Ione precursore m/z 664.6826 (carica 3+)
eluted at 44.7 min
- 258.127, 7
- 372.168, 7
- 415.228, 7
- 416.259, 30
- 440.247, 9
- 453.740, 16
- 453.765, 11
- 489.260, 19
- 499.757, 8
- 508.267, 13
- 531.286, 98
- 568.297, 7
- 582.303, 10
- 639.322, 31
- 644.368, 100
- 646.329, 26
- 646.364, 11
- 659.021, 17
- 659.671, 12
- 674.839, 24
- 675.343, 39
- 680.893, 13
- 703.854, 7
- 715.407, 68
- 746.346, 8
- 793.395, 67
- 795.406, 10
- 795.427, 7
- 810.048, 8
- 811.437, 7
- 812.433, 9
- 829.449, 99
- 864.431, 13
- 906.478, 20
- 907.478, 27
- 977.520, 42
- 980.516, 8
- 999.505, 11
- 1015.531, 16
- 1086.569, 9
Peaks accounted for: y(4) (416.26) | y(5) +D (531.29) | y(6) +L (644.37) | y(7) +A (715.41) | y(8) +N (829.45) | y(8)²⁺ (415.23) | y(9) +W (1015.53) | y(9)²⁺ (508.27) | y(10) +A (1086.57) | b(5) (646.33) | b(6) +F (793.40) | b(7) +I (906.48) | b(7)²⁺ (453.74) | b(8) +A (977.52) | b(8)²⁺ (489.26) | b(9)²⁺ +W (582.30) | b(10)²⁺ +N (639.32) | b(11)²⁺ +A (674.84) | y(8)-H2O (811.44) | y(9)-NH3²⁺ (499.76) | b(11)²⁺ 13C (675.34)
Best hit: FRNDLFIAWNALDALGR
Confidence in the match: 50%
Lower-ranked matches: FRNDLFLAWNALDALGR (50%)
Neutral mass: 1991.026 Da

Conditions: Species: Flavobacterium sp. F52. Protease used: trypsin. For these measurements the instrument was Orbitrap Fusion.